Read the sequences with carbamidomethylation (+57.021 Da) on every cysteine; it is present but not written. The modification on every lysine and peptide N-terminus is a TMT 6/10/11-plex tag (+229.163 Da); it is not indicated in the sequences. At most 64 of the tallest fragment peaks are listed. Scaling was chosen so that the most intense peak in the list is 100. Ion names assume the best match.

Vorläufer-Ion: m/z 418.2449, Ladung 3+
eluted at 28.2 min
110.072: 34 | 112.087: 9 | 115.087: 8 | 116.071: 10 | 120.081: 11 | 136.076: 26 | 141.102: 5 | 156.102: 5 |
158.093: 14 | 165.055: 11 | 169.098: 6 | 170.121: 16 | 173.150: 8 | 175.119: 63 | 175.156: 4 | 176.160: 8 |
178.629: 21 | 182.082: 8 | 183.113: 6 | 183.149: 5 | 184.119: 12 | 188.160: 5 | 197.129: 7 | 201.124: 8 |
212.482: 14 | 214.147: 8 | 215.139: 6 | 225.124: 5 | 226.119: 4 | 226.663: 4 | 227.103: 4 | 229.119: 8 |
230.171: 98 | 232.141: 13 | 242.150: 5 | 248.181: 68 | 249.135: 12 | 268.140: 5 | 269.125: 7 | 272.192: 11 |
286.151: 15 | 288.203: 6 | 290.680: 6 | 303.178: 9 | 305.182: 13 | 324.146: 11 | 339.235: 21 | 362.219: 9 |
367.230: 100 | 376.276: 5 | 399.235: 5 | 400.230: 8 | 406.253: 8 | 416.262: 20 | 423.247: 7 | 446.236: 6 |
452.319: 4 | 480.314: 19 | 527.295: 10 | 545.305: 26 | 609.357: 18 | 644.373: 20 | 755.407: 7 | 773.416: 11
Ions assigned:
110.072 → imm. H
112.087 → imm. R-NH3
158.093 → y1-NH3
175.119 → y1
184.119 → b1++
201.124 → internal-EV-CO
229.119 → internal-EV
230.171 → whole tag
242.150 → internal-LQ
286.151 → y2-NH3
303.178 → y2
305.182 → b3++
339.235 → a1
367.230 → b1
399.235 → y3-NH3
416.262 → y3
452.319 → a2
480.314 → b2
527.295 → y4-H2O
545.305 → y4
609.357 → b3
644.373 → y5
755.407 → y6-H2O
773.416 → y6
ID: HIEVELQR
Conf.: 0.99
Other contenders: none in contention
Mods: only the fixed ones
Cleavages seen: 7 of 7
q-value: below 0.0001
Measured neutral mass: 1251.713 Da

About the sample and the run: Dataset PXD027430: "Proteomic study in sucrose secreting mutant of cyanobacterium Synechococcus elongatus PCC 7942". The sample was obtained from Synechococcus elongatus PCC 7942 = FACHB-805. Proteomic analysis of a Synechococcus elongatus PCC 7942 strain engineered for inducible sucrose secretion, to see how sucrose export changes the proteome. Samples were TMT-labelled and pooled, so the single run holds several conditions mixed together. The sample: strain: PCC 7942. Enzyme: trypsin. Tandem mass spectra were obtained on Q Exactive HF.